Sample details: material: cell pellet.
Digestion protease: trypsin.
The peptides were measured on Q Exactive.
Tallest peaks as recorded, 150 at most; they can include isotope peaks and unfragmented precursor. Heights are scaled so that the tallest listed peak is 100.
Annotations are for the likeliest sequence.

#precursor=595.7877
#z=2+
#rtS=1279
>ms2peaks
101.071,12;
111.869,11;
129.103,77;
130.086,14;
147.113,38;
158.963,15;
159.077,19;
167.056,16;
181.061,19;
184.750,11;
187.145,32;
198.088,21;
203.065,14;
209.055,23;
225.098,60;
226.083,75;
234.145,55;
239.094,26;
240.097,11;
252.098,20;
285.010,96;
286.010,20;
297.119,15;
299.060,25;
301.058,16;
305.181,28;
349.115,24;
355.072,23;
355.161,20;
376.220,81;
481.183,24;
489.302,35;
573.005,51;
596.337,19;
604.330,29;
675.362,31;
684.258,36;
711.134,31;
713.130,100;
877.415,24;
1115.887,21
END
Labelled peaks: 147.113 y1 +K, 234.145 y2 +S, 305.181 y3 +A, 376.220 y4 +A, 489.302 y5 +I, 604.330 y6 +D, 675.362 y7 +A, 129.103 y1-H2O, 130.086 y1-NH3, 225.098 b2-H2O, 226.083 b2-NH3, 297.119 b3-NH3, 684.258 b7-H2O, 101.071 a1, 159.077 internal AS, 203.065 internal SD
Peptide: QNASDADIAASK, very high, 99%
Precursor mass error: +2.8 ppm | Intensity explained: 47% | Precursor neutral mass: 1189.561 Da | Stretches of unproven order: Q1-D5